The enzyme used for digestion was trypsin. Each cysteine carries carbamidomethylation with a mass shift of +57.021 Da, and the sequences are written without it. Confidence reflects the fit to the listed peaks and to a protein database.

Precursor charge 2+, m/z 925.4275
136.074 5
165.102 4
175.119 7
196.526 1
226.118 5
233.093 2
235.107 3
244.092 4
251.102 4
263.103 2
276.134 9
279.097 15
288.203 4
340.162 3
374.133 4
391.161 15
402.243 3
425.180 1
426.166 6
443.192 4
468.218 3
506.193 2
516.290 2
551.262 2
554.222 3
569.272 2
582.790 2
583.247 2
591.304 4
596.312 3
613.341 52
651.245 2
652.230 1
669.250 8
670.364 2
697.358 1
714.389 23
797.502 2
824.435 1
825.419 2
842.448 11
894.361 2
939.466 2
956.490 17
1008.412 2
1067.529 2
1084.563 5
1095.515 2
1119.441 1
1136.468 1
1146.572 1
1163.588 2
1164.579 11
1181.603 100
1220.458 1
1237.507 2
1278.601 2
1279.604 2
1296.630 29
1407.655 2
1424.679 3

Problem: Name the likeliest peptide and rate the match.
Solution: YDFQDPQNQTPNNLR [0.99]

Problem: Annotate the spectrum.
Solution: immonium Y = 136.074 | y1 = 175.119 | PQ internal = 226.118 | DF-CO internal = 235.107 | QD internal = 244.092 | a2 = 251.102 | DF internal = 263.103 | FQ internal = 276.134 | b2 = 279.097 | y2 = 288.203 | PQN internal = 340.162 | DFQ internal = 391.161 | y3 = 402.243 | b3 = 426.166 | PQNQ internal = 468.218 | y4 = 516.290 | b4 = 554.222 | PQNQT internal = 569.272 | y10-NH3 2+ = 582.790 | y10 2+ = 591.304 | y5-NH3 = 596.312 | y5 = 613.341 | b5-H2O = 651.245 | b5-NH3 = 652.230 | b5 = 669.250 | y6-NH3 = 697.358 | y6 = 714.389 | y7-H2O = 824.435 | y7-NH3 = 825.419 | y7 = 842.448 | b7 = 894.361 | y8-NH3 = 939.466 | y8 = 956.490 | b8 = 1008.412 | y9-NH3 = 1067.529 | b9-NH3 = 1119.441 | b9 = 1136.468 | y10-H2O = 1163.588 | y10-NH3 = 1164.579 | y10 = 1181.603 | b10 = 1237.507 | y11-NH3 = 1279.604 | y11 = 1296.630 | y12-NH3 = 1407.655 | y12 = 1424.679

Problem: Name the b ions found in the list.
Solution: b2, b3, b4, b5, b7, b8, b9 and b10.

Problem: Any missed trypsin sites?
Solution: No.